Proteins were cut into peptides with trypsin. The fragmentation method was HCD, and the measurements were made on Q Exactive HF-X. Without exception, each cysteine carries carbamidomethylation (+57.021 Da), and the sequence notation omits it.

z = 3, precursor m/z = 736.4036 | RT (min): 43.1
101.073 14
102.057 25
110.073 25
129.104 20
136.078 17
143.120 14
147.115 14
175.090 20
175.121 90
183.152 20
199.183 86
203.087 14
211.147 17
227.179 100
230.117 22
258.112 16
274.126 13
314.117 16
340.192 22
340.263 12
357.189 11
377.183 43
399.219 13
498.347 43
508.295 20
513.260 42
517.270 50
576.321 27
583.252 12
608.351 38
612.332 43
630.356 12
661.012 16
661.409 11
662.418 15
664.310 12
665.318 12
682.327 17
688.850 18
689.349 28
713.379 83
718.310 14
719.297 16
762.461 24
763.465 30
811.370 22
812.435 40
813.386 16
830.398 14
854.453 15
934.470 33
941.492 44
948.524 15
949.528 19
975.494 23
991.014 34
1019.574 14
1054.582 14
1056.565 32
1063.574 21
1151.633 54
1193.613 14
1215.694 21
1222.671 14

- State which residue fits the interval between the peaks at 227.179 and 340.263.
  Delta = 113.084; match: leucine or isoleucine (L/I) (residue mass 113.084).

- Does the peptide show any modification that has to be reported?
  None to report.

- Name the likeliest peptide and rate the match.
  LLLCQDNKAPLEVTVNSHR
Estimated confidence: confident, 99%

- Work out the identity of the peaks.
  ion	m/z
y1	175.121
y3	399.219
y4	513.260
y5	612.332
y6	713.379
y6^2	357.189
y8	941.492
y9	1054.582
y10	1151.633
y10^2	576.321
y11	1222.671
y15^2	854.453
y16^2	934.470
y17^2	991.014
y17^3	661.012
b2	227.179
b3	340.263
b9	1056.565
a2	199.183
internal-PL-CO	183.152
internal-PL	211.147
internal-LC	274.126
internal-PLE	340.192
imm(Q)	101.073
imm(E)	102.057
imm(H)	110.073